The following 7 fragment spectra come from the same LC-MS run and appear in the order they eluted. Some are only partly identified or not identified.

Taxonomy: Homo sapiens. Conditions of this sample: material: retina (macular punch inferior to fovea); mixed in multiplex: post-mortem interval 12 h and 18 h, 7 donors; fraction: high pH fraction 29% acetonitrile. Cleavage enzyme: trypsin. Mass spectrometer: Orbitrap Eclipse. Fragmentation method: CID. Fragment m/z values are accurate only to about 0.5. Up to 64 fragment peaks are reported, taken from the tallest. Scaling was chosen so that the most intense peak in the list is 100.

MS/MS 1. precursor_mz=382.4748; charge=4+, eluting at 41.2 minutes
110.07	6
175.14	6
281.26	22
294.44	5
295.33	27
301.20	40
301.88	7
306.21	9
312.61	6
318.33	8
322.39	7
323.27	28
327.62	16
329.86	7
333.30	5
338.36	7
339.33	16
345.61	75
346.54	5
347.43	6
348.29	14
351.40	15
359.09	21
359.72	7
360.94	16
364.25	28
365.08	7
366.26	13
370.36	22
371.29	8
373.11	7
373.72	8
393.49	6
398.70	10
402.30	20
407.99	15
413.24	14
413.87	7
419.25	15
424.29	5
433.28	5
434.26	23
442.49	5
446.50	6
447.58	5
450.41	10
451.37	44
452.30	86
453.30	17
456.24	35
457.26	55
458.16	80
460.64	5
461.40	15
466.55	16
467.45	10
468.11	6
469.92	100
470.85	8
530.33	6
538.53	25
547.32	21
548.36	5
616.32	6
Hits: none found

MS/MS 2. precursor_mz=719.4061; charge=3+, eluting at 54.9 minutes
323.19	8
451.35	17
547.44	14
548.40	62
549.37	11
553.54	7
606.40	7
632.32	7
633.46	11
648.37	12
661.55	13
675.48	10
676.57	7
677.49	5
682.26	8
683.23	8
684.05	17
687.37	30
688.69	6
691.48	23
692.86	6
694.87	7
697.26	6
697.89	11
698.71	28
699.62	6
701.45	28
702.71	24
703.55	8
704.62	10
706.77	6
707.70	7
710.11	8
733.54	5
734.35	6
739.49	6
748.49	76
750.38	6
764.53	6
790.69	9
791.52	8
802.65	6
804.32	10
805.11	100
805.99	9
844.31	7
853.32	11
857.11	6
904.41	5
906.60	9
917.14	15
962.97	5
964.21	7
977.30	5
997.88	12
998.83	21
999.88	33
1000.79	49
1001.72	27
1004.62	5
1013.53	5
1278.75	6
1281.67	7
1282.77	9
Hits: unassigned

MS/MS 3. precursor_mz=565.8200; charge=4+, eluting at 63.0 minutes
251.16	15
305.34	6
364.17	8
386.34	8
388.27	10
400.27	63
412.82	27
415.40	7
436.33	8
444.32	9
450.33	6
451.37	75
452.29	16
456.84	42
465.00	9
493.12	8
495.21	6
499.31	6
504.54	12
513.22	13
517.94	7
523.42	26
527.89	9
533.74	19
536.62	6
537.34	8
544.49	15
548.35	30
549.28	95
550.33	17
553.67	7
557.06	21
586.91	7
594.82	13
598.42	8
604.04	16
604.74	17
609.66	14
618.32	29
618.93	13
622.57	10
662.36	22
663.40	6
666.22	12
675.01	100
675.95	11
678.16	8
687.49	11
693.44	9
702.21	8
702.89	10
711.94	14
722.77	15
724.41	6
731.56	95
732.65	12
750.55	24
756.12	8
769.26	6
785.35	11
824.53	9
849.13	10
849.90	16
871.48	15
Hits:
1. [TMTpro]-EDLHILFSNHGEIK[TMTpro]	98%
What each peak is: 675.01 is y9 2+, 731.56 is y10 2+, 549.28 is b2, 451.37 is y1, 400.27 is b4 2+, 456.84 is b5 2+, 618.32 is y8 2+, 750.55 is y4, 662.36 is b3, 550.33 is b2 iso1, 452.29 is y1 iso1, 687.49 is b9 2+, 849.13 is b12 2+, 693.44 is y3, 756.12 is b10 2+, 586.91 is b7 2+, 663.40 is b3 iso1

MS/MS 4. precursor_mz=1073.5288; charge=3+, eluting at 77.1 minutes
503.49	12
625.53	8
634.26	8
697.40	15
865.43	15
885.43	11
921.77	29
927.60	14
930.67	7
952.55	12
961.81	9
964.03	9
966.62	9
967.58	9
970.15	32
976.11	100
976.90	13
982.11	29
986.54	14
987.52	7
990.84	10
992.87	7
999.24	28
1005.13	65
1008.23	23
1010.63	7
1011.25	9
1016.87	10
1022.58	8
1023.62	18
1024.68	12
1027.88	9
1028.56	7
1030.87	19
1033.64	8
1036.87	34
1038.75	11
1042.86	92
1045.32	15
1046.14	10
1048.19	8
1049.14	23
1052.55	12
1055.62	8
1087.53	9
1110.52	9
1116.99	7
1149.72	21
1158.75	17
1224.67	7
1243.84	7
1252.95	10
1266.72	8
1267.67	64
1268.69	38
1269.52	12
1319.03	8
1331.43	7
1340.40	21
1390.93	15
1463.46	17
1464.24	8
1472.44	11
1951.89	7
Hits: unidentified

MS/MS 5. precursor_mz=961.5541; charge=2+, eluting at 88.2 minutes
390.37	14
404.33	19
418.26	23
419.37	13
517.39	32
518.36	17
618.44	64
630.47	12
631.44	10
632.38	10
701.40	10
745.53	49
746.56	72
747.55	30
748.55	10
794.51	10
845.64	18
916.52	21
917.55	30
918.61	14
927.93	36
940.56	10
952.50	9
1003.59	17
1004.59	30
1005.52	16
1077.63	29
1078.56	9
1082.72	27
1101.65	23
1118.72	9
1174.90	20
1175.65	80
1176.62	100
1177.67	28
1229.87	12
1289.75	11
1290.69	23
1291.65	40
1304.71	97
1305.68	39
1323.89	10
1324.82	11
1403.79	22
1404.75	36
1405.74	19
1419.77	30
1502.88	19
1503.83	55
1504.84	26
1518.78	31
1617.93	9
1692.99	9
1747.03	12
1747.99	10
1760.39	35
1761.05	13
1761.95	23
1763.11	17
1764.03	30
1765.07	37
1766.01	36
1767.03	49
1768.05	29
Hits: none found

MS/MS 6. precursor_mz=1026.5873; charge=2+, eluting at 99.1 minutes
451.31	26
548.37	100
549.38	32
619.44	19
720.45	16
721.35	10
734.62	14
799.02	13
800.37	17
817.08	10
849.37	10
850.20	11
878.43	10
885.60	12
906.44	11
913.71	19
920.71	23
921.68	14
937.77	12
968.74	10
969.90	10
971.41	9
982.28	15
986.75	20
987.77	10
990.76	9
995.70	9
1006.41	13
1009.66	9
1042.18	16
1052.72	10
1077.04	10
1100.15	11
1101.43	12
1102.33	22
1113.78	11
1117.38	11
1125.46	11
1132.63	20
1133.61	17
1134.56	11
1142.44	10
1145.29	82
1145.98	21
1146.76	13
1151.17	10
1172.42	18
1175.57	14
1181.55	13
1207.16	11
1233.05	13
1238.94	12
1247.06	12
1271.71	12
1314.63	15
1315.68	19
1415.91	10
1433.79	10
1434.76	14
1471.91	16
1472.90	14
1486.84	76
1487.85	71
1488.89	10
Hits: no peptide assigned

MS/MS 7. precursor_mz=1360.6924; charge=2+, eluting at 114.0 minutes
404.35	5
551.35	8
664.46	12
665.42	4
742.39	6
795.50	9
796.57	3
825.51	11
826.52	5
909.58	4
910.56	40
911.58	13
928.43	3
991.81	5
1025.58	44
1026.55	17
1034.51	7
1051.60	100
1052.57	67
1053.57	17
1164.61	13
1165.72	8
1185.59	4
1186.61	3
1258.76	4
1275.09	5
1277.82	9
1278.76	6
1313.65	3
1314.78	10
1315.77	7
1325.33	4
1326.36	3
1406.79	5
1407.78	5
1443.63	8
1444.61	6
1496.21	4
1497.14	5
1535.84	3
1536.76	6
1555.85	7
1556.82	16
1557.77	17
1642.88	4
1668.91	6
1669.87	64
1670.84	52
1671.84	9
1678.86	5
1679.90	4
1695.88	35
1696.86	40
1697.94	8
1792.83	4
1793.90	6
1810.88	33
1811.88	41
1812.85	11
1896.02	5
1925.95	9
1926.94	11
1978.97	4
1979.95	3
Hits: no confident match